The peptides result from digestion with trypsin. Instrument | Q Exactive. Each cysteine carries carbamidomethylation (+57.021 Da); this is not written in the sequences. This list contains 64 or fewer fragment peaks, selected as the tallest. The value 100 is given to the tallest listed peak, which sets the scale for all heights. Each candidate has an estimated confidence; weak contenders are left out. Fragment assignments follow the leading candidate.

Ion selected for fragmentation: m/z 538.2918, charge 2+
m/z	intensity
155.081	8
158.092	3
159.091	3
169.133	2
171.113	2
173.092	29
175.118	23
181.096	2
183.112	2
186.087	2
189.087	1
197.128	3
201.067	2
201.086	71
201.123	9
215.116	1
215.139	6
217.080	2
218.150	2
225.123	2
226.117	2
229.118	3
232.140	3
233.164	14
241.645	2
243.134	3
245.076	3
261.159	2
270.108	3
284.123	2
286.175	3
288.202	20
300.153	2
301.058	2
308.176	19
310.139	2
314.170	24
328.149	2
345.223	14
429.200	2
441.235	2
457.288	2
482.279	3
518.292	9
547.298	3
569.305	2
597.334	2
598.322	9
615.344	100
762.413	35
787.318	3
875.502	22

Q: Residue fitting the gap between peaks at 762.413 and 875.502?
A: A difference of 113.089 is observed; it matches leucine or isoleucine (L/I), residue mass 113.084.

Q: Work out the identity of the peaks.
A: 175.118 y1+, 288.202 y2+, 518.292 y4+, 615.344 y5+, 308.176 y5++, 762.413 y6+, 875.502 y7+, 201.086 b2+, 314.170 b3+, 158.092 y1-NH3+, 597.334 y5-H2O+, 598.322 y5-NH3+, 173.092 a2+, 286.175 a3+, 215.139 internal EL-CO, 225.123 internal EL-H2O, 233.164 internal LF-CO, 243.134 internal EL, 261.159 internal LF, 310.139 internal PTE-H2O, 328.149 internal PTE, 441.235 internal PTEI

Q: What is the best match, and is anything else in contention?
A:
- AELFPTEIR, near certain

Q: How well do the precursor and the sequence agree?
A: Calculated m/z: 538.2928; error: -1.8 ppm.

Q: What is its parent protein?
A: Probable MFS dicarboxylate transporter (PA5530, Q9HT43), residues 362 to 370.

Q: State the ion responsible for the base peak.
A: The peak at m/z 615.344 is y5+: the last 5 residues (PTEIR), charge 1+.

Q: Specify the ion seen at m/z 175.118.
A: What appears at m/z 175.118 is y1+, namely the last residue (R), charge 1+.